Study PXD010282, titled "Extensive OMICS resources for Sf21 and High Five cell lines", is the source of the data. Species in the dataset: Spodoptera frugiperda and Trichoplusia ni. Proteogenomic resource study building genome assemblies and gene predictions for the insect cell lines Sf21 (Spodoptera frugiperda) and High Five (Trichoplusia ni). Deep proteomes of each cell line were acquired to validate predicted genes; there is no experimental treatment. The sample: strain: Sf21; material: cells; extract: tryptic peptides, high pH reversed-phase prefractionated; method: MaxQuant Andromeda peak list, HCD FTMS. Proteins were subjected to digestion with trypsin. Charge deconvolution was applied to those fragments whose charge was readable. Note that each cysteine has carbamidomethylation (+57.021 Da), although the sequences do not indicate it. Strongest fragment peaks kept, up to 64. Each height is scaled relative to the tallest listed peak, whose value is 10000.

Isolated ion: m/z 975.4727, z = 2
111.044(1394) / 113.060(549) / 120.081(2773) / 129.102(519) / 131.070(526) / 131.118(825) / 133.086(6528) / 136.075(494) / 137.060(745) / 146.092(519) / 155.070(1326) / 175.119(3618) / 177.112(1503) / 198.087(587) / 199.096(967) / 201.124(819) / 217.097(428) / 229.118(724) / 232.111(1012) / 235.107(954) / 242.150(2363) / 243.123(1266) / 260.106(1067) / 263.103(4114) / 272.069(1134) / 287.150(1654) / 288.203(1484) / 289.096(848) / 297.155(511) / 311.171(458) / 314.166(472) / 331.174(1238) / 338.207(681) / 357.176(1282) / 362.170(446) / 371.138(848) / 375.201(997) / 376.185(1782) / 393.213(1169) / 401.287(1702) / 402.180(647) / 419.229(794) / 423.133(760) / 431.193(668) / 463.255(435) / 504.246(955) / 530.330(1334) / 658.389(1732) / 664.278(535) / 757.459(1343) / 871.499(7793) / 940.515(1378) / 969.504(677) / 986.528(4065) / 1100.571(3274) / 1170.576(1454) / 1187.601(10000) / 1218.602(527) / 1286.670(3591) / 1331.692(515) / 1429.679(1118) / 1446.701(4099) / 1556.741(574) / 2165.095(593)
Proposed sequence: FDLQCVSNN(deam)NVQELLR
Match confidence: 95%
Theoretical neutral mass: 1948.9313 Da
Mass error: -0.2 ppm
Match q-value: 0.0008
Precursor neutral mass: 1948.931 Da
Residues the ladder does not order: F1-D2
Peak annotations: {"imm F": 120.081, "y1": 175.119, "DL-CO internal": 201.124, "DL internal": 229.118, "CV-CO internal": 232.111, "a2": 235.107, "LQ internal": 242.150, "CV internal": 260.106, "b2": 263.103, "y2": 288.203, "QC internal": 289.096, "DLQ internal": 357.176, "b3": 376.185, "y3": 401.287, "LQC internal": 402.180, "b4": 504.246, "y4": 530.330, "y5": 658.389, "b5": 664.278, "y6": 757.459, "y7": 871.499, "y8-NH3": 969.504, "y8": 986.528, "y9": 1100.571, "y10-NH3": 1170.576, "y10": 1187.601, "y11": 1286.670, "y12-NH3": 1429.679, "y12": 1446.701, "y13-H2O": 1556.741}